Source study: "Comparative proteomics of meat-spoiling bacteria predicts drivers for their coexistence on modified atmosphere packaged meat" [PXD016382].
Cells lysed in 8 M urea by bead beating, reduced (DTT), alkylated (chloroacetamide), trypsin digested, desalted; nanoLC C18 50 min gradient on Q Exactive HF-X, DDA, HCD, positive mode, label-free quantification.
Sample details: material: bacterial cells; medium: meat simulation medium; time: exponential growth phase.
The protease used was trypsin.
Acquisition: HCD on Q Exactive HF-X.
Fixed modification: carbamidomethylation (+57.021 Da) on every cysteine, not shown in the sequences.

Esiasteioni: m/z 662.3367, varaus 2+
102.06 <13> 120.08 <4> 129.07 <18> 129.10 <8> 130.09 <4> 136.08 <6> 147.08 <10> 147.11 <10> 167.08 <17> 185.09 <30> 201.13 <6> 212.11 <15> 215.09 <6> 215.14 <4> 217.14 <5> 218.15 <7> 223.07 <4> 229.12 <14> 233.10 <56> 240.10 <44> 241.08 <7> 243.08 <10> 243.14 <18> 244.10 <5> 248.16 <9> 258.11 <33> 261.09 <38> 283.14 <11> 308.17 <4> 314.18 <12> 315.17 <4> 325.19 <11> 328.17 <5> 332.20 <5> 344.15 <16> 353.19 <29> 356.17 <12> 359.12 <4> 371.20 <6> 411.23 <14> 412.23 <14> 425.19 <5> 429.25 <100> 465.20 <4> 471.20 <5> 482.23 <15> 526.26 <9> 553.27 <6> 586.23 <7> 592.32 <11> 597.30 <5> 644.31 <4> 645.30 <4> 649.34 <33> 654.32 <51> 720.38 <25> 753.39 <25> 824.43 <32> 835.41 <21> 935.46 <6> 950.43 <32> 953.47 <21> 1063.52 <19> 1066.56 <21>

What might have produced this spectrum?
{"EQLEAVGADYTK": 0.99}

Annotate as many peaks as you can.
a1 102.06, y1-H2O 129.10, y1-NH3 130.09, Y immonium 136.08, y1 147.11, b2-H2O 240.10, b2-NH3 241.08, internal GAD 244.10, y2 248.16, b2 258.11, internal LEA 314.18, b3-H2O 353.19, b3 371.20, y3 411.23, b4-H2O 482.23, y4 526.26, b5-H2O 553.27, y5 597.30, y6 654.32, y7 753.39, y8 824.43, y9-H2O 935.46, y9 953.47, y10 1066.56
Probably mixed in: EMLDDAGYPNAK (2+, m/z 662.31): y2 218.15, b2 261.09, y3 332.20, y4 429.25, y5 592.32, y6 649.34, y7 720.38, y8 835.41, y9 950.43, y10 1063.52